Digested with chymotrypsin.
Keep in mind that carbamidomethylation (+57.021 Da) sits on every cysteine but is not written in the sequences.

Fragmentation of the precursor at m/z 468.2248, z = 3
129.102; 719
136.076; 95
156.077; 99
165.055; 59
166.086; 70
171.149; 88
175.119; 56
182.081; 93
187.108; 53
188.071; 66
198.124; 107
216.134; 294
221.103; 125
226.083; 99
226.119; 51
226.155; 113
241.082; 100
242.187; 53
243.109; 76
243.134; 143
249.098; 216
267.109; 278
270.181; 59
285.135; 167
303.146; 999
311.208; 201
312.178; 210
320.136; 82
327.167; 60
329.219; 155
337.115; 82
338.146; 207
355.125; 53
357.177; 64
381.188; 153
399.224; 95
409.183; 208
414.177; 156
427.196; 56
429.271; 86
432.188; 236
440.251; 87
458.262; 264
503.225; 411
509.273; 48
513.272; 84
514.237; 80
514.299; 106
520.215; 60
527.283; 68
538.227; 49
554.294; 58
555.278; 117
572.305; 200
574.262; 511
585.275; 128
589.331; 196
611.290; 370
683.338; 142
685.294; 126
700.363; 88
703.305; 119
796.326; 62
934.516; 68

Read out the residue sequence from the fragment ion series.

For precursor m/z 468.2248 and charge 3+: neutral mass 1401.653 Da.

The y-ion series, read from the C-terminus, with a start of 19.018 (water plus a proton):
y1 166.086: +147.068 = F
y2 303.146: +137.060 = H
y3 432.188: +129.042 = E
y4 503.225: +71.037 = A
y5 574.262: +71.037 = A
y6 703.305: +129.043 = E
Spacing between the final y ion and MH+: 699.35 = residues not identified by this step

b series, read from the N-terminus, beginning at a proton (1.007):
b2 216.134: +215.127 = a gap that may be K + S (this step gives no order)
b3 329.219: +113.085 = L/I
b4 458.262: +129.043 = E
b5 572.305: +114.043 = N
b6 700.363: +128.058 = Q

Putting the steps together: <gap 215.127>LENQEAAEHF. This is not a full sequence. Read L as L or I.

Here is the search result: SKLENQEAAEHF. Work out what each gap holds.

215.127 = SK (calculated 215.127)
Whole peptide: calculated 1401.652 Da, measured 1401.653.

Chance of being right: 99%
Interpreted peaks:
  166.086 y1+
  303.146 y2+
  432.188 y3+
  503.225 y4+
  574.262 y5+
  703.305 y6+
  216.134 b2+
  329.219 b3+
  458.262 b4+
  572.305 b5+
  700.363 b6+
  285.135 y2-H2O+
  414.177 y3-H2O+
  243.109 y4-H2O++
  685.294 y6-H2O+
  198.124 b2-H2O+
  311.208 b3-H2O+
  440.251 b4-H2O+
  554.294 b5-H2O+
  555.278 b5-NH3+
  683.338 b6-NH3+
  242.187 internal-KL
  243.134 internal-LE
  249.098 internal-EH-H2O
  267.109 internal-EH
  320.136 internal-AEH-H2O
  338.146 internal-AEH
  357.177 internal-LEN
  409.183 internal-AAEH